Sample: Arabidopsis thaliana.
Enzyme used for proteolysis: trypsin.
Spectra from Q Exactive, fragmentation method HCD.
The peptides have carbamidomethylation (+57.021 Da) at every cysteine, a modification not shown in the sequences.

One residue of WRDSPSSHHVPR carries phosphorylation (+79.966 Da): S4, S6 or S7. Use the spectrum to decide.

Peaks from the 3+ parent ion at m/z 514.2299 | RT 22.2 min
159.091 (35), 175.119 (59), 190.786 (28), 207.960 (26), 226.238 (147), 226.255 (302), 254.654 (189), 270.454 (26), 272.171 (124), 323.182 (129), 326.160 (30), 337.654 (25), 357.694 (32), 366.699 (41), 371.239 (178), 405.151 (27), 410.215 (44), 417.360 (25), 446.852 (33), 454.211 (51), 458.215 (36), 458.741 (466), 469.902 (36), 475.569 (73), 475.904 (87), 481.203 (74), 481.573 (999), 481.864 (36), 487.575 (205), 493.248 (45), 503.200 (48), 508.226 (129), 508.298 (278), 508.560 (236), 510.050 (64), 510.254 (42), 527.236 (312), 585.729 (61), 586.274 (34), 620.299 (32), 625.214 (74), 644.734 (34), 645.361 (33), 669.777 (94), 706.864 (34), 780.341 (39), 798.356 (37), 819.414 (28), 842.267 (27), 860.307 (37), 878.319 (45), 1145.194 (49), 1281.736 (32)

The peptide is WRDS(+79.97)PSSHHVPR; the site is S4. The signal assigned to y7++ at 410.215, y8++ at 458.741 and b4 at 625.214 is compatible with S4 and not with S6. y7++ at 410.215, y8++ at 458.741 and b4 at 625.214: consistent with S4, not with S7.

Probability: 0.99
Peak identities: y1 175.12, y2 272.17, y3 371.24, y4 508.30, y4++ 254.65, y5 645.36, y5++ 323.18, y6++ 366.70, y7 819.41, y7++ 410.22, y8++ 458.74, b3 458.22, b4 625.21, b6++ 405.15, b9++ 585.73, y6-H2O++ 357.69, y9-H3PO4++ 493.25, b2-NH3 326.16, b4-H3PO4 527.24, b7-H3PO4 798.36, b7-H2O 878.32, b10-H3PO4++ 586.27, p-H3PO4+++ 481.57, p-H2O+++ 508.23, p-NH3+++ 508.56, immonium W 159.09